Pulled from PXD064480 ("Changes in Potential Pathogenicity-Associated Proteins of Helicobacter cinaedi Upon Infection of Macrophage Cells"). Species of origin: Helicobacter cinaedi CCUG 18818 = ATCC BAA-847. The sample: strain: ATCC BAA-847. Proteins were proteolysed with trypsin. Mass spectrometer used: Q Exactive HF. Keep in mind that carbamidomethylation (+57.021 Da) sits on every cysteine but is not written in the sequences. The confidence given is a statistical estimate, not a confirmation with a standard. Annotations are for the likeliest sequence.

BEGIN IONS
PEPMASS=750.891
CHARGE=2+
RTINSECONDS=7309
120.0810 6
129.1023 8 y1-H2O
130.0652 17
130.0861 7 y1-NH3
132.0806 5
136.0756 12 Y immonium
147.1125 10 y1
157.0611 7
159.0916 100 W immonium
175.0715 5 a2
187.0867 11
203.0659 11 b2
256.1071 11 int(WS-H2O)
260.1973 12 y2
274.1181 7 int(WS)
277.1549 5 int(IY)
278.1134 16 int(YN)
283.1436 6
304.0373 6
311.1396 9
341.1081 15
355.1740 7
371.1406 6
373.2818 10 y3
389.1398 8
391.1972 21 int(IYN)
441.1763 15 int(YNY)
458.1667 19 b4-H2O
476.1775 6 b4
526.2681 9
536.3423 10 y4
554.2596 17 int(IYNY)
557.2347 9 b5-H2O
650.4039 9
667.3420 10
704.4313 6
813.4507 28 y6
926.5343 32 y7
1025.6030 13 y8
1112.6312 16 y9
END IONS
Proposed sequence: SDWSVIYNYLLK
Confidence in the match: 99%
Elemental formula: C72H105N15O20; Share of listed intensity explained: 75%; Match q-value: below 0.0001; Precursor neutral mass: 1499.767 Da; Residues the ladder does not order: S1-D2, Y7-N8